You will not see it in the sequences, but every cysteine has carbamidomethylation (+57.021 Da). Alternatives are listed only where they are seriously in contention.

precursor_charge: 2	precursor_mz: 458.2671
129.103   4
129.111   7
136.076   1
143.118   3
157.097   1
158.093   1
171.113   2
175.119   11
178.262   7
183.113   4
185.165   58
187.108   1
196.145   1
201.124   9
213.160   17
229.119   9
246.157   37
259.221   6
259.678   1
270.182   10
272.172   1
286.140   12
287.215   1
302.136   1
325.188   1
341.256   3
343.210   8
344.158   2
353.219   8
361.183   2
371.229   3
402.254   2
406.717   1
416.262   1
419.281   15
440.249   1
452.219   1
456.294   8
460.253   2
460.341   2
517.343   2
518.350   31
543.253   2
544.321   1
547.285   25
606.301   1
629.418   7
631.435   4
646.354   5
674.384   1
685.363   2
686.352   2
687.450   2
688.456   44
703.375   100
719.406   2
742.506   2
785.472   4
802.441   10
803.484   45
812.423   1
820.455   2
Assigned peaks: 129.10 = VG-28 internal, 157.10 = VG internal, 158.09 = y1-17, 175.12 = y1, 185.17 = a2, 187.11 = VS internal, 213.16 = b2, 246.16 = y2, 270.18 = b3, 286.14 = VDA internal, 302.14 = SVD internal, 344.16 = y3-17, 361.18 = y3, 460.25 = y4, 547.29 = y5, 646.35 = y6, 685.36 = y7-18, 686.35 = y7-17, 703.38 = y7, 802.44 = y8
Plausible peptides:
  LVGVSVDAR: 99%
Modifications: none
Precursor error: +1.2 ppm
Explained intensity: 54%
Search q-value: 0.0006
Source protein: Glycine dehydrogenase (decarboxylating) (gcvP, Q2K813)
Location: 304-312
Stretches of unproven order: none

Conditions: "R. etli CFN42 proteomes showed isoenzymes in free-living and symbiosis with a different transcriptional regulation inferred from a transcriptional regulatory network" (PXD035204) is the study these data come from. Species: Rhizobium etli CFN 42. Sample conditions: strain: CFN42; material: free-living cells; setting: free-living culture; time: 6 h growth; medium: minimal medium with ammonium chloride and succinate. The proteins were cleaved with trypsin. MS2 spectra: HCD, acquired on LTQ.